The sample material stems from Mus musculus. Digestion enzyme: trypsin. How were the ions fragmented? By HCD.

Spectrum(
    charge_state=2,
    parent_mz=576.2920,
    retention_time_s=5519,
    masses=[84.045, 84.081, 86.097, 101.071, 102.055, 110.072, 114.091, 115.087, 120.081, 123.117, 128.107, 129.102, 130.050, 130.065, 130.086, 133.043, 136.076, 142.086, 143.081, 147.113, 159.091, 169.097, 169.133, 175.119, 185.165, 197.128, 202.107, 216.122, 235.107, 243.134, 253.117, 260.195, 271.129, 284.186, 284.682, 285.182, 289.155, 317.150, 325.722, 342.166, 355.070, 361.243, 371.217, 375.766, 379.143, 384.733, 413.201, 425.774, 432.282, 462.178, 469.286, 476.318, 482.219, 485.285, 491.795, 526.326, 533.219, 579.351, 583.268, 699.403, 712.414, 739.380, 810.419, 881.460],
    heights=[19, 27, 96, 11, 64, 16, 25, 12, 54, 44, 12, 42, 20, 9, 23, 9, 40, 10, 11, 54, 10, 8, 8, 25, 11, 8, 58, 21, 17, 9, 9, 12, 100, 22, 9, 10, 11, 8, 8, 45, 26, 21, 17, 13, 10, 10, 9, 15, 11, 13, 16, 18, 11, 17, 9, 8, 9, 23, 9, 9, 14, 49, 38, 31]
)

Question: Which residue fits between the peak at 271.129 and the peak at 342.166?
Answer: Measured gap 71.037 versus residue mass 71.037: a match to alanine (A).

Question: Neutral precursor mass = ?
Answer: 1150.569 Da = 2 × (m/z − 1.00728).

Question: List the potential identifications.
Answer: [Formyl]-IEAAC[Carbamidomethyl]FATIK (confidence 90%)

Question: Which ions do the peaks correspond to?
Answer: y1 147.113, y2 260.195, y3 361.243, y4 432.282, y5 579.351, y6 739.380, y7 810.419, y8 881.460, b1 142.086, b2 271.129, b3 342.166, b4 413.201, y1-H2O 129.102, y1-NH3 130.086, b2-H2O 253.117, a1 114.091, a2 243.134, int(AA-CO) 115.087, int(AA) 143.081, int(AC[Carbamidomethyl]F) 379.143, immonium E-H2O 84.045, immonium K-NH3 84.081, immonium L/I 86.097, immonium E 102.055, immonium F 120.081, immonium C(cam) 133.043